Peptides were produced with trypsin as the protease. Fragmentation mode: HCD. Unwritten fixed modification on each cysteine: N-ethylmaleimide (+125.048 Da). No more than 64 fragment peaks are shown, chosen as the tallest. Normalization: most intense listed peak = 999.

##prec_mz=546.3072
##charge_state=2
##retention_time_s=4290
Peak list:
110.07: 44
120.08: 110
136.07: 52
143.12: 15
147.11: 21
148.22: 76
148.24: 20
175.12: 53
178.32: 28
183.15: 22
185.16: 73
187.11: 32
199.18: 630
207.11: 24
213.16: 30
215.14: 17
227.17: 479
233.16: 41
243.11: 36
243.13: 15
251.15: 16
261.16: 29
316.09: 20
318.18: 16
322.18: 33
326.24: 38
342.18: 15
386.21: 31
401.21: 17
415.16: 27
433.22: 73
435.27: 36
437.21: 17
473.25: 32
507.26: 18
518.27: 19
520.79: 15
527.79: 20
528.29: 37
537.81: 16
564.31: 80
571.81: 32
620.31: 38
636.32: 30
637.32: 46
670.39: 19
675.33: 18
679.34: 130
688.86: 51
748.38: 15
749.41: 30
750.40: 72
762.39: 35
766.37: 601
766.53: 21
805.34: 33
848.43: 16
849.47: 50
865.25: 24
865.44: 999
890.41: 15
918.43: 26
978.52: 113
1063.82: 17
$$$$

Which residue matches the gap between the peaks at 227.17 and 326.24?
They sit 99.07 apart, and that matches valine (V) (residue mass 99.07).

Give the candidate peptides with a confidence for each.
1) LLVSDELFR 99%

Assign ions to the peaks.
{"120.08": "imm(F)", "175.12": "y1", "185.16": "LV-CO internal", "187.11": "VS internal", "199.18": "a2", "213.16": "LV internal", "215.14": "EL-CO internal", "227.17": "b2", "233.16": "LF-CO internal", "243.13": "EL internal", "261.16": "LF internal", "322.18": "y2", "326.24": "b3", "433.22": "y7²⁺", "435.27": "y3", "528.29": "b5", "564.31": "y4", "679.34": "y5", "766.37": "y6", "865.44": "y7", "978.52": "y8"}

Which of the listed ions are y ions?
y1, y2, y3, y4, y5, y6, y7 and y8.

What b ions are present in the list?
b2, b3 and b5.

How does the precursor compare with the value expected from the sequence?
The expected m/z is 546.3084, making the error -2.2 ppm.